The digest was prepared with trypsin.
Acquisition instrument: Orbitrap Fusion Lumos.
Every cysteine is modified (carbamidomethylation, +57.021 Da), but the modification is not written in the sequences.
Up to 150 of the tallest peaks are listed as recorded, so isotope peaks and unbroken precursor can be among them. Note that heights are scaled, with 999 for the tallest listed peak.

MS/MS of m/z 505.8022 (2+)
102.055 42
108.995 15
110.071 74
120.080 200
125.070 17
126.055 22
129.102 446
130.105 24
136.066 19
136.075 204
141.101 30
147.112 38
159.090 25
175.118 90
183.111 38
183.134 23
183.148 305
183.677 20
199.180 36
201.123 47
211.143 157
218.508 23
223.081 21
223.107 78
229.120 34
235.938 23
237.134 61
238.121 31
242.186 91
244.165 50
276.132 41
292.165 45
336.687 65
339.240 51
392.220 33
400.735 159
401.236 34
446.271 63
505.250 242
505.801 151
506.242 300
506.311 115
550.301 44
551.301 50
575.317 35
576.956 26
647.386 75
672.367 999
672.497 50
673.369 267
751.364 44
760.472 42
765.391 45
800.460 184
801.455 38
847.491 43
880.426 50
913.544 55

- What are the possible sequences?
  PLKPETVAR
Confidence: very high
Other contenders: nothing close

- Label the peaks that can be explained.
  102.055 (Imm-E), 175.118 (y1), 183.111 (int TV-18), 183.148 (a2), 201.123 (int TV), 211.143 (b2), 242.186 (int LK), 336.687 (y6^2), 339.240 (b3), 392.220 (y7-17^2), 400.735 (y7^2), 401.236 (y7^2 isotope), 446.271 (y4), 505.801 (parent^2), 575.317 (y5), 672.367 (y6), 673.369 (y6 isotope), 800.460 (y7), 913.544 (y8)